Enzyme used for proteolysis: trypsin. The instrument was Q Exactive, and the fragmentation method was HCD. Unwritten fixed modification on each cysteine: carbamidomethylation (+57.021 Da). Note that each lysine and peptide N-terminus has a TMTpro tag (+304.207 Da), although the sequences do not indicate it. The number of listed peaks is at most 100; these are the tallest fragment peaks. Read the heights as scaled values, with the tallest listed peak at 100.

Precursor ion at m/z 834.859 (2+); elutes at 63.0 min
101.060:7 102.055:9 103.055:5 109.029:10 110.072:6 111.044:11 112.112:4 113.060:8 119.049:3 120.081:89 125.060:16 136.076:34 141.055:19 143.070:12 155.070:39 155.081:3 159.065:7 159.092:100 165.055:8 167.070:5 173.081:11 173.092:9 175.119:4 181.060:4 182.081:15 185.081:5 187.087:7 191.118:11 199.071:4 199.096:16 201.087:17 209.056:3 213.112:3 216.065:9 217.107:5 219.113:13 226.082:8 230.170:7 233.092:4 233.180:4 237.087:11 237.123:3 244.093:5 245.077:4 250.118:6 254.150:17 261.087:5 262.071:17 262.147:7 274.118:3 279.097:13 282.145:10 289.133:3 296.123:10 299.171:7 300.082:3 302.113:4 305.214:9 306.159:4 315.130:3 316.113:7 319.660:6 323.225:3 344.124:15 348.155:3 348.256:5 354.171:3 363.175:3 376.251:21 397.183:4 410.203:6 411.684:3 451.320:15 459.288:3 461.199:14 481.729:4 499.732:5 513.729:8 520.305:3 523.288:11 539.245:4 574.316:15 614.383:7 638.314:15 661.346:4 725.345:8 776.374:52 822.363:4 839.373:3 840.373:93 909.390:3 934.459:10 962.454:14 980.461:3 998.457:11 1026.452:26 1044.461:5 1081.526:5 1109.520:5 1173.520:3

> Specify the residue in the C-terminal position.
Tyrosine (Y)

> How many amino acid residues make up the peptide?
11 residues in total.

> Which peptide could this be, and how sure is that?
- AM(ox)DSDWFAENY (0.99)

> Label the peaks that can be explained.
102.055 -> Imm-E; 120.081 -> Imm-F; 136.076 -> Imm-Y; 159.092 -> Imm-W; 182.081 -> y1; 279.097 -> y2-NH3; 296.123 -> y2; 305.214 -> tag ion; 315.130 -> internal AEN; 348.155 -> internal FAE; 348.256 -> a1; 376.251 -> b1; 459.288 -> b2-CH4SO; 523.288 -> b2; 574.316 -> b3-CH4SO; 638.314 -> b3; 661.346 -> b4-CH4SO; 725.345 -> b4; 776.374 -> b5-CH4SO; 822.363 -> b5-H2O; 840.373 -> b5; 962.454 -> b6-CH4SO; 998.457 -> a6; 1026.452 -> b6; 1109.520 -> b7-CH4SO; 1173.520 -> b7

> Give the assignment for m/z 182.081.
The identity of the m/z 182.081 peak is y1: the last residue (Y), charge 1+.